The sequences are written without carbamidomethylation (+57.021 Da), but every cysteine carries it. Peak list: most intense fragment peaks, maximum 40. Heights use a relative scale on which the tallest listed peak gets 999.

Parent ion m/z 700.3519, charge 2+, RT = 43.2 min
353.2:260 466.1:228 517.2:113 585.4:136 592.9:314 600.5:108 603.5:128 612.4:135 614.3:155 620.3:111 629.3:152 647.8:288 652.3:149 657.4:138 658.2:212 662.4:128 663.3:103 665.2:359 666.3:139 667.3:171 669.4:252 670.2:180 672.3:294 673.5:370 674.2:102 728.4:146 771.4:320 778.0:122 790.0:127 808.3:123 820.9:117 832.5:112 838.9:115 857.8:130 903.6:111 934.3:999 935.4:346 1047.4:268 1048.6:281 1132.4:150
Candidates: {"TNHIYVSSDDIK(+8)": "almost certain, 99%"}
Molecular formula: C54[13C]6H94N14[15N]2O22
Matched intensity: 46%
Cleavages seen: 7 of 11
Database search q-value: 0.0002
Species: Homo sapiens
Neutral mass: 1398.689 Da
Order taken from the database: T1-N2, S8-D10, I11-K12
Ion assignments:
353.2 → b3
466.1 → b4
585.4 → y5
592.9 → y10(2+)
612.4 → b5-NH3
629.3 → b5
672.3 → y6
728.4 → b6
771.4 → y7
934.3 → y8
935.4 → y8 isotope
1047.4 → y9
1132.4 → b10

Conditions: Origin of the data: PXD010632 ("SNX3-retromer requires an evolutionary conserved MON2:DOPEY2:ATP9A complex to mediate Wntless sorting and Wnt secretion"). The origin of the sample is Homo sapiens. Experimental condition: strain: RPE-1; material: cell lysate; extract: GFP nanotrap immunoprecipitation; silac channels: GFP (light), GFP-SNX3 (medium), GFP-SNX12 (heavy). Enzyme used for proteolysis: trypsin. Instrument and fragmentation method: LTQ Orbitrap Velos, CID. Low-resolution MS/MS; allow 0.5 m/z on fragment masses.